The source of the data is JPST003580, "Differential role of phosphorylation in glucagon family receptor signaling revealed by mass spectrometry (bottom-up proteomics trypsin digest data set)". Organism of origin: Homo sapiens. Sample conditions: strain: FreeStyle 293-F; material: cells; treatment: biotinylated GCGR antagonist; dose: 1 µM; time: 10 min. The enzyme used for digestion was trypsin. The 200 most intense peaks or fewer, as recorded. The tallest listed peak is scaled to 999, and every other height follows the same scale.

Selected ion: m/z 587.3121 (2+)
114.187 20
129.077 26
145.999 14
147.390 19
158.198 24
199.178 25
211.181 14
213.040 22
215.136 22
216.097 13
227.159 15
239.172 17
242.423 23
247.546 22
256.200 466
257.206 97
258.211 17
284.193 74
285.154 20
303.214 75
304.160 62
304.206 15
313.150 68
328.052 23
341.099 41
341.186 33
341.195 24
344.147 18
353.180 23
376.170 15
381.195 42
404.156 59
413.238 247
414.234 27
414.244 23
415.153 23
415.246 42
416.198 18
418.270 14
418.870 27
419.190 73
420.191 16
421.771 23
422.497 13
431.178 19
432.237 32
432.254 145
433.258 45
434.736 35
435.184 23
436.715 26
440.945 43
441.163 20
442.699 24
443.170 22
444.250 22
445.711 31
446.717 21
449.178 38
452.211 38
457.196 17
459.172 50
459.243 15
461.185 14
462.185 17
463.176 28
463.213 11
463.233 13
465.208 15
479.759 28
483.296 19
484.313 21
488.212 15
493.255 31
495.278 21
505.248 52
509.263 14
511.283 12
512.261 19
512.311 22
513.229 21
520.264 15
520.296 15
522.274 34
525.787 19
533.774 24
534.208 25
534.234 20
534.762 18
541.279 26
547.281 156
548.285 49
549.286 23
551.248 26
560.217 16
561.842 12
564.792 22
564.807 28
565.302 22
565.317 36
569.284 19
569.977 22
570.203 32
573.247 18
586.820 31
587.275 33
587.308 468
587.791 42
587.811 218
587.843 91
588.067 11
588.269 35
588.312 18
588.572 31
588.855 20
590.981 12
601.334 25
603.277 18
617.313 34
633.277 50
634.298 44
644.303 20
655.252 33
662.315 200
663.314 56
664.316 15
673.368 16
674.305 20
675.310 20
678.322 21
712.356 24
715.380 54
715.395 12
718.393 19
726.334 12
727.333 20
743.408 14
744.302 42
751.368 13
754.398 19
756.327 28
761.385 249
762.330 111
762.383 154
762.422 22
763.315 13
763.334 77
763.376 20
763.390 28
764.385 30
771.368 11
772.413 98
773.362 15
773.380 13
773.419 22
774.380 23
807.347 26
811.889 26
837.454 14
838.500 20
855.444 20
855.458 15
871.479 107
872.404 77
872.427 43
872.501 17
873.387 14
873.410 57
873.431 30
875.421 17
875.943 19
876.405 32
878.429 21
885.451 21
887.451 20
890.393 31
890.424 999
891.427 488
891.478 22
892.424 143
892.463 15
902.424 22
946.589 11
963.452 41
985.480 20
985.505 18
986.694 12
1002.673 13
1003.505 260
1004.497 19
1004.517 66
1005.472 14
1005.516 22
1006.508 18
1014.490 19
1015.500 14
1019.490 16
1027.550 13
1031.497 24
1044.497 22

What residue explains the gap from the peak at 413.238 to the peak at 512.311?
The spacing comes out at 99.073. That corresponds to valine (V), residue mass 99.068.

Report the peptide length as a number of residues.
9 residues.

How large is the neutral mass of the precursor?
1172.610 Da, found by subtracting 1.00728 from the m/z and multiplying the difference by 2.

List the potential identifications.
[Carbamidomethyl]-LIEVDDERK
Certainty: 0.85
Alternative assignments: -

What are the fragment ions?
y7 = 890.424, y7 iso1 = 891.427, p²⁺ = 587.308, a2 = 256.200, y8 = 1003.505, y6 = 761.385, b3 = 413.238, p²⁺ iso1 = 587.811, y5 = 662.315, y4 = 547.281, y6 iso1 = 762.383, y3 = 432.254, y7 iso2 = 892.424, a2 iso1 = 257.206, y7-H2O = 872.404, y2 = 303.214, b2 = 284.193, y8 iso1 = 1004.517, y5 iso1 = 663.314, b8-H2O²⁺ = 505.248, int(EVDD) = 459.172, y4 iso1 = 548.285, y3 iso1 = 433.258, y6²⁺ = 381.195, y7²⁺ = 445.711, y8-H2O²⁺ = 493.255, y7-H2O²⁺ = 436.715, y3-H2O = 414.244, y4 iso2 = 549.286, y8 iso2 = 1005.516, b4 = 512.311, a4 = 484.313, y5-H2O = 644.303, int(EVD) = 344.147, y8-H2O = 985.505, a2 iso2 = 258.211, y5 iso2 = 664.316, y7-NH3 = 873.387

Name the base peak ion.
The peak at m/z 890.424 is assigned to y7, which represents the last 7 residues (EVDDERK), charge 1+.

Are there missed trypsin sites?
Number missed: 1, directly after R8.

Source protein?
Small ribosomal subunit protein eS6 (RPS6, P62753), residues 15 to 23.

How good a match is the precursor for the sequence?
Calc. m/z 587.3091, error +5.0 ppm.